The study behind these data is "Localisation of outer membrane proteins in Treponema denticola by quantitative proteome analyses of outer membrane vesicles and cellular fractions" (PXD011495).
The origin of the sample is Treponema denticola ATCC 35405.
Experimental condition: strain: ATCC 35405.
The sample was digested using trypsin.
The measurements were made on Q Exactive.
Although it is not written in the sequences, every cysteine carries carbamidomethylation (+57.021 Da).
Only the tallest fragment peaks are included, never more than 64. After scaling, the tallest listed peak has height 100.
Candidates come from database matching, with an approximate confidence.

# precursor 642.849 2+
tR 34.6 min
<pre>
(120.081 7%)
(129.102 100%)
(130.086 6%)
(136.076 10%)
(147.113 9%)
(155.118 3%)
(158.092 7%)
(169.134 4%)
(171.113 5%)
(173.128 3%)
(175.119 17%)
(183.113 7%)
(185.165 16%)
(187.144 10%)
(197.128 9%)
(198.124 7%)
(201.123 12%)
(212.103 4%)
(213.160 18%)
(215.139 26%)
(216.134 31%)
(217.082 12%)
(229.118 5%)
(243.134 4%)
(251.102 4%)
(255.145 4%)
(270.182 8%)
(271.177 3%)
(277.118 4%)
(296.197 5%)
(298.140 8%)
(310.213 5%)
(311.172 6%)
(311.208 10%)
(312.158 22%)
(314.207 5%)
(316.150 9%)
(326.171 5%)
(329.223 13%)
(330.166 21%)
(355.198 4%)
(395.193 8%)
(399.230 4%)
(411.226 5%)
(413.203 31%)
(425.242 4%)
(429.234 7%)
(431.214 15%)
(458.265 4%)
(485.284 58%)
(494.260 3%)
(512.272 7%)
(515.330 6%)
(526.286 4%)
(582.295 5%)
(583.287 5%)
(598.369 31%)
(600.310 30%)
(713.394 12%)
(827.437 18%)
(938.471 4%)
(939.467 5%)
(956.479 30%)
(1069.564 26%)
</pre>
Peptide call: SKIENLN[+0.9840]GVGPR (very high, 99%)
Modified residues: deamidation on N7; Molecular formula: C54H93N17O19; Calculated monoisotopic mass: 1283.6834 Da; Explained intensity: 36%; Bond coverage: 7 of 11
Peak annotations: y1-NH3 158.092 | y1 175.119 | b2-H2O 198.124 | b2 216.134 | y2-NH3 255.145 | internal-GVGP 311.172 | b3-H2O 311.208 | b3 329.223 | b4 458.265 | y5 485.284 | y6-NH3 583.287 | y6 600.310 | y7 713.394 | y8 827.437 | y9-H2O 938.471 | y9-H2O M+1 939.467 | y9 956.479 | y10 1069.564